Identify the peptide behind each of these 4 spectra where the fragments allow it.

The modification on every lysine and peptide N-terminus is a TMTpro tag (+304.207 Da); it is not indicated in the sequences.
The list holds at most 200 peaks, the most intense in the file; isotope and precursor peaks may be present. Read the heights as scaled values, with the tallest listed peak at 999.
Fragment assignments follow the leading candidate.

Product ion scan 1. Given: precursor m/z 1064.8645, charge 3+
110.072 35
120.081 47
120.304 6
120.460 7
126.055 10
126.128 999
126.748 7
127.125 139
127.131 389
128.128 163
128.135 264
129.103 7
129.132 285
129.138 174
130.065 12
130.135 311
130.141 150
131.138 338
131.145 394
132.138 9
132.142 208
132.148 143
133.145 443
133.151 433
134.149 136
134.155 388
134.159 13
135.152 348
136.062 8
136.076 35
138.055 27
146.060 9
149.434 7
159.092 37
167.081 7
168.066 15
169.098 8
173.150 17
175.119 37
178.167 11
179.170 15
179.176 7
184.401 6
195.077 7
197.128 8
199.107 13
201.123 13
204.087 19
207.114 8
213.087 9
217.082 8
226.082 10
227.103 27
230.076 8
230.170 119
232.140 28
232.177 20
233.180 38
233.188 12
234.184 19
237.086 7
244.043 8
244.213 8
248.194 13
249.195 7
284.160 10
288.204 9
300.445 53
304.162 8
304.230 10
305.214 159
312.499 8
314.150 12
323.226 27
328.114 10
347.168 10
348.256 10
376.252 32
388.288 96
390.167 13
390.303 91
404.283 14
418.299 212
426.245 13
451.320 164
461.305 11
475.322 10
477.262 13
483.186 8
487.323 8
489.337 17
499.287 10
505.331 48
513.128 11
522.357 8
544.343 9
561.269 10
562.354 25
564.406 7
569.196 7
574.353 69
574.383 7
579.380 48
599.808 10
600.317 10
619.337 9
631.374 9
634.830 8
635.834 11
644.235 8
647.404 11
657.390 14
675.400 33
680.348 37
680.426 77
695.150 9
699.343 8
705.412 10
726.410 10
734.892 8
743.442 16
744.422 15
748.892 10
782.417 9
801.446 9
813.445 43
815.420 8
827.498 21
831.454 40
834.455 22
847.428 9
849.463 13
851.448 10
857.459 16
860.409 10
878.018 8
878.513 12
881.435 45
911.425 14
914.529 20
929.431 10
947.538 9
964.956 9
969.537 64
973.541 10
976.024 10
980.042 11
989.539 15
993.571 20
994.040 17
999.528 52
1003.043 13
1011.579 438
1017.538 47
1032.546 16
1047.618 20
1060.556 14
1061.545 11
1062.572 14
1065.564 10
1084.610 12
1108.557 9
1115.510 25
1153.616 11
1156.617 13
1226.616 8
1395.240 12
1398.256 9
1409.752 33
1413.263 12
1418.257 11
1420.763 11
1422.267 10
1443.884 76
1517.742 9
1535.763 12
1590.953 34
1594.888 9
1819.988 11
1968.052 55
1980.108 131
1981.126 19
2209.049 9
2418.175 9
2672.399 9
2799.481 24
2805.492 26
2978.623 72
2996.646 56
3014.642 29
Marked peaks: 120.081 Imm-F, 126.128 tag reporter, 127.125 tag reporter, 127.131 tag reporter, 128.128 tag reporter, 128.135 tag reporter, 129.132 tag reporter, 129.138 tag reporter, 130.135 tag reporter, 130.141 tag reporter, 131.138 tag reporter, 131.145 tag reporter, 132.138 tag reporter, 132.142 tag reporter, 132.148 tag reporter, 133.145 tag reporter, 133.151 tag reporter, 134.149 tag reporter, 134.155 tag reporter, 134.159 tag reporter, 135.152 tag reporter, 136.076 Imm-Y, 159.092 Imm-W, 199.107 int(PE-CO), 227.103 int(PE), 305.214 intact tag, 390.167 int(PEY), 390.303 a1, 418.299 b1, 451.320 y1, 487.323 b2-H2O, 505.331 b2, 561.269 int(PSFTQ), 562.354 y2-NH3, 574.353 b3-H3PO4, 579.380 y2, 675.400 b4-H3PO4, 680.426 y3, 743.442 int(YFK), 827.498 y4, 860.409 b5, 914.529 y5, 929.431 b6-H3PO4, 969.537 int(PEYFK), 993.571 y6-H2O, 1011.579 y6, 1115.510 b7-H3PO4, 1443.884 y7, 1590.953 y8, 1980.108 y11, 1981.126 y11 M+1
What it could be:
- ISS[+79.9663]TSS[+79.9663]WPEYFKPSFTQK - 0.55
- ISSTS[+79.9663]S[+79.9663]WPEYFKPSFTQK - 0.15
- ISST[+79.9663]SS[+79.9663]WPEYFKPSFTQK - 0.15

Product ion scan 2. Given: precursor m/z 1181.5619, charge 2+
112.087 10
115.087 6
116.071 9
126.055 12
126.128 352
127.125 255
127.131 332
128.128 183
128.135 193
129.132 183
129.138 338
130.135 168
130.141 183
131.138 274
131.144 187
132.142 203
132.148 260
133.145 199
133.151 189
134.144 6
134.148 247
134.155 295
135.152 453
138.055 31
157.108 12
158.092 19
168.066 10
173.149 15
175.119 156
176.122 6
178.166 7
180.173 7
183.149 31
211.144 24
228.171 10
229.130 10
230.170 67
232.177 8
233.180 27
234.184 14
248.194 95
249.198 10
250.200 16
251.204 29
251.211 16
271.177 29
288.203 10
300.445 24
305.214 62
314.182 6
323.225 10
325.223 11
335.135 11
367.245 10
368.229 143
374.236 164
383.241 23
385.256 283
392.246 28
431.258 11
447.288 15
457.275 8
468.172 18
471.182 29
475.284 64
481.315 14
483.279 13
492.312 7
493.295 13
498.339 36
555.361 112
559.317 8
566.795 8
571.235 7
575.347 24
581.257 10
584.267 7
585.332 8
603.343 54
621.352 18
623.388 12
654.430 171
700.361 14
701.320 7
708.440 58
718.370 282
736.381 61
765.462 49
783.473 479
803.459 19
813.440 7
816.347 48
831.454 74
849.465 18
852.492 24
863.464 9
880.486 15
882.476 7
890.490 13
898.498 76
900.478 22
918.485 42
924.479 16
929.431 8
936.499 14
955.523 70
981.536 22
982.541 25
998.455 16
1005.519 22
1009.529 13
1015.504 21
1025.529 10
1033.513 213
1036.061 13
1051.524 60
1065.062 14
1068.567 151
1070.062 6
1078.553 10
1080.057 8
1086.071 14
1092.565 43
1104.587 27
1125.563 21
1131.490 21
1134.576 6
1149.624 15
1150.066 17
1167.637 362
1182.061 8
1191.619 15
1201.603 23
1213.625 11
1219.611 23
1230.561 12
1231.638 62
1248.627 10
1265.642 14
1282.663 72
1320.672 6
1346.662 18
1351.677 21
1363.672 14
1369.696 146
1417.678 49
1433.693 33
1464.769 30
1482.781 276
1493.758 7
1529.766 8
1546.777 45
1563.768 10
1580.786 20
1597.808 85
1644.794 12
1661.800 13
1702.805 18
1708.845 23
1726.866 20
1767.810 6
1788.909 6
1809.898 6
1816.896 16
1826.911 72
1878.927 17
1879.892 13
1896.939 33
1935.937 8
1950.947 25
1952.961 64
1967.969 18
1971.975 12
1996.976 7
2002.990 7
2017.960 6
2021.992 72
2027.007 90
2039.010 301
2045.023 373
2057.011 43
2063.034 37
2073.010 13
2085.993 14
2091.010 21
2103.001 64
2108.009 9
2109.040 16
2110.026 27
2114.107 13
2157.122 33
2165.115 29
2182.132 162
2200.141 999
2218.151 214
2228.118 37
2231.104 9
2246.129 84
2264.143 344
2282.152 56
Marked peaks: 112.087 Imm-R-NH3, 126.128 tag reporter, 127.125 tag reporter, 127.131 tag reporter, 128.128 tag reporter, 128.135 tag reporter, 129.132 tag reporter, 129.138 tag reporter, 130.135 tag reporter, 130.141 tag reporter, 131.138 tag reporter, 131.144 tag reporter, 132.142 tag reporter, 132.148 tag reporter, 133.145 tag reporter, 133.151 tag reporter, 134.144 tag reporter, 134.148 tag reporter, 134.155 tag reporter, 135.152 tag reporter, 157.108 y1-H2O, 158.092 y1-NH3, 175.119 y1, 176.122 y1 M+1, 271.177 y2-NH3, 288.203 y2, 305.214 intact tag, 367.245 y3-H2O, 368.229 y3-NH3, 385.256 y3, 392.246 b1, 475.284 b2-H3PO4, 481.315 y4-NH3, 498.339 y4, 555.361 y5, 603.343 b3-H3PO4, 654.430 y6, 701.320 b3, 718.370 b4-H3PO4, 765.462 y7-H2O, 783.473 y7, 816.347 b4, 831.454 b5-H3PO4, 880.486 y8-H2O, 898.498 y8, 918.485 b6-H3PO4, 929.431 b5, 981.536 y9-CH4SO, 982.541 y9-CH4SO M+1, 998.455 b6-H2O, 1033.513 b7-H3PO4, 1068.567 y10-CH4SO, 1131.490 b7, 1167.637 y11-CH4SO, 1213.625 y11-H2O, 1219.611 b9-H3PO4, 1230.561 b8, 1231.638 y11, 1282.663 y12-CH4SO, 1346.662 y12, 1369.696 y13-CH4SO, 1433.693 y13, 1482.781 y14-CH4SO, 1546.777 y14, 1597.808 y15-CH4SO, 1661.800 y15, 1879.892 b15-H3PO4
What it could be:
- ST[+79.9663]QDLSDVSM[+15.9949]DEVGIPLR - 0.65
- S[+79.9663]TQDLSDVSM[+15.9949]DEVGIPLR - 0.35

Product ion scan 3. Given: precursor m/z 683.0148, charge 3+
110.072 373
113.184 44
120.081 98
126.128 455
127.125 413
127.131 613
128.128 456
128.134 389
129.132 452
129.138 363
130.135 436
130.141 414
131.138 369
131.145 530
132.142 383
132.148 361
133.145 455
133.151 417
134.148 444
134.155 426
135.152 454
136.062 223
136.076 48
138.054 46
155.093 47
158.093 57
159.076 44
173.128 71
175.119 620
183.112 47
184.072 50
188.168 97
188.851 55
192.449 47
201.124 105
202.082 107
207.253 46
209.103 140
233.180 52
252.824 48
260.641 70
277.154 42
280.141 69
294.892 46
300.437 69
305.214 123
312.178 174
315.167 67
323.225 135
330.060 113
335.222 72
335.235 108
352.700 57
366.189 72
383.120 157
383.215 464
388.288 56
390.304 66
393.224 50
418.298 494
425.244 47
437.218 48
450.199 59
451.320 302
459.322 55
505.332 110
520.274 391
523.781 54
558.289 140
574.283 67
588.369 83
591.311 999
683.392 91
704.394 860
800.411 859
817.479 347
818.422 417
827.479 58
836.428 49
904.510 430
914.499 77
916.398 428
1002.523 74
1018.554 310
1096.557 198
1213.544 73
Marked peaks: 110.072 Imm-H, 126.128 tag reporter, 127.125 tag reporter, 127.131 tag reporter, 128.128 tag reporter, 128.134 tag reporter, 129.132 tag reporter, 129.138 tag reporter, 130.135 tag reporter, 130.141 tag reporter, 131.138 tag reporter, 131.145 tag reporter, 132.142 tag reporter, 132.148 tag reporter, 133.145 tag reporter, 133.151 tag reporter, 134.148 tag reporter, 134.155 tag reporter, 135.152 tag reporter, 158.093 y1-NH3, 173.128 int(SL-CO), 175.119 y1, 183.112 int(SL-H2O), 184.072 int(NS-H2O), 201.124 int(SL), 202.082 int(NS), 209.103 int(AH), 260.641 y4^2+, 280.141 int(AHA), 305.214 intact tag, 312.178 y2, 315.167 int(LNS), 352.700 y6^2+, 366.189 y3-NH3, 383.215 y3, 390.304 a1, 393.224 int(IAHA), 418.298 b1, 505.332 b2, 520.274 y4, 574.283 y5-NH3, 588.369 b3-H3PO4, 591.311 y5, 704.394 y6, 817.479 y7, 818.422 b5-H3PO4, 904.510 y8, 916.398 b5, 1018.554 y9
What it could be:
- LST[+79.9663]DDLNSLIAHAHR - 0.95
Molecular formula: C78[13C]7H141N24[15N]2O30P; Calculated monoisotopic mass: 2046.0220 Da; Precursor error: +0.3 ppm; Bonds covered: 12 of 14; Stretches of unproven order: T3-D5

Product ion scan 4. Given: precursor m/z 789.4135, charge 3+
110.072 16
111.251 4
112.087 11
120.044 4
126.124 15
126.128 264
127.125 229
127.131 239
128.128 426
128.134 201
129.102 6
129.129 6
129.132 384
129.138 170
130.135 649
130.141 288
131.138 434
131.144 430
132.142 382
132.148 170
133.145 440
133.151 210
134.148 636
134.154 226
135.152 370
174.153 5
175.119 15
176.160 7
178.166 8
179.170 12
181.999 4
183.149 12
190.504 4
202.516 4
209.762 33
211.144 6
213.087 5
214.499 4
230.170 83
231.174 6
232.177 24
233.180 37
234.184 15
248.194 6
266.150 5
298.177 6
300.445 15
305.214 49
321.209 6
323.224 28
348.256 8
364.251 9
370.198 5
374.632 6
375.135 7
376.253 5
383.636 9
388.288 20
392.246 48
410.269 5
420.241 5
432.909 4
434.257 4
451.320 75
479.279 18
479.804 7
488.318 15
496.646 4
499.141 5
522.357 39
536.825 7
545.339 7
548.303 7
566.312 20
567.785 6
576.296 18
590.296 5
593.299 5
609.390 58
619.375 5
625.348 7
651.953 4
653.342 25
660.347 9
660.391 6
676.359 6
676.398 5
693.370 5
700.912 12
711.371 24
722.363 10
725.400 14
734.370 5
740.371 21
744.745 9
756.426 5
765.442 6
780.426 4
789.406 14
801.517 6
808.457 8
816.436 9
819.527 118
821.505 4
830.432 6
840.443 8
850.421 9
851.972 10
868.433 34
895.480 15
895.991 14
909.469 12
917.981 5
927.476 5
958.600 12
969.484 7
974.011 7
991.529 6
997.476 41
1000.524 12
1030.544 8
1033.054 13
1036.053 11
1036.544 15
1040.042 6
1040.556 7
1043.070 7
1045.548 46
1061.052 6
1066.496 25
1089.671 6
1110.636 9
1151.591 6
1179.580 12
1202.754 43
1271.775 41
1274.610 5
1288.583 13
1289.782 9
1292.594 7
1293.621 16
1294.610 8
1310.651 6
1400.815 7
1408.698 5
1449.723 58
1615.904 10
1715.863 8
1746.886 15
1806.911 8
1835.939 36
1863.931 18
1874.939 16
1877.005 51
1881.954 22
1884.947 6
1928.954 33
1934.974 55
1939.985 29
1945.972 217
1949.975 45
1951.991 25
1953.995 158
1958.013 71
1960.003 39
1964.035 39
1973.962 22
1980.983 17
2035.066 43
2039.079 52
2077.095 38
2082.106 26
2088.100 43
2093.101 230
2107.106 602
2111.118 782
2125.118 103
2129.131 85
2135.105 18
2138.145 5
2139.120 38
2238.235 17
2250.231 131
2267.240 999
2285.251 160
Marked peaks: 112.087 Imm-R-NH3, 126.124 tag reporter, 126.128 tag reporter, 127.125 tag reporter, 127.131 tag reporter, 128.128 tag reporter, 128.134 tag reporter, 129.129 tag reporter, 129.132 tag reporter, 129.138 tag reporter, 130.135 tag reporter, 130.141 tag reporter, 131.138 tag reporter, 131.144 tag reporter, 132.142 tag reporter, 132.148 tag reporter, 133.145 tag reporter, 133.151 tag reporter, 134.148 tag reporter, 134.154 tag reporter, 135.152 tag reporter, 305.214 intact tag, 364.251 a1, 392.246 b1, 410.269 y5^2+, 451.320 y1, 479.279 b2, 479.804 y6-NH3^2+, 488.318 y6^2+, 522.357 y2, 536.825 y7-NH3^2+, 545.339 y7^2+, 548.303 b3-H2O, 566.312 b3, 609.390 y3, 625.348 a4, 653.342 b4, 700.912 y10-H3PO4^2+, 722.363 b5-H2O, 740.371 b5, 789.406 prec^3+, 801.517 y5-H2O, 808.457 y12-H3PO4^2+, 819.527 y5, 830.432 b13-H3PO4^2+, 840.443 a6, 850.421 b6-H2O, 851.972 y13-H3PO4^2+, 868.433 b6, 909.469 b15-H3PO4^2+, 958.600 y6-NH3, 969.484 a7, 997.476 b7, 1066.496 b8-H3PO4, 1089.671 y7, 1179.580 b9-H3PO4, 1202.754 y8, 1271.775 y9-H3PO4, 1293.621 b10-H3PO4, 1400.815 y10-H3PO4, 1449.723 b11-H3PO4, 1615.904 y12-H3PO4, 1746.886 b14-H3PO4, 1877.005 y15-H3PO4
What it could be:
- SSSSSQES[+79.9663]LNRPLSAK - 0.99
Molecular formula: C83[13C]14H167N24[15N]4O37P; Calculated monoisotopic mass: 2365.2136 Da; Precursor error: +2.2 ppm; Bonds covered: 14 of 15; Stretches of unproven order: P12-L13

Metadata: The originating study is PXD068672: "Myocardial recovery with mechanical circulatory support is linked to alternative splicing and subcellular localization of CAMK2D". Sample: Homo sapiens. The study looks for molecular signatures of myocardial recovery after left ventricular assist device (LVAD) support in heart failure. Paired pre- and post-LVAD left ventricular samples from responders and non-responders, plus non-failing control hearts, were profiled by TMTpro quantitative proteomics and phosphoproteomics. The peptides result from digestion with trypsin. These spectra were measured on Q Exactive HF-X. Fragment m/z values are singly charged equivalents where a charge could be assigned, and as recorded otherwise.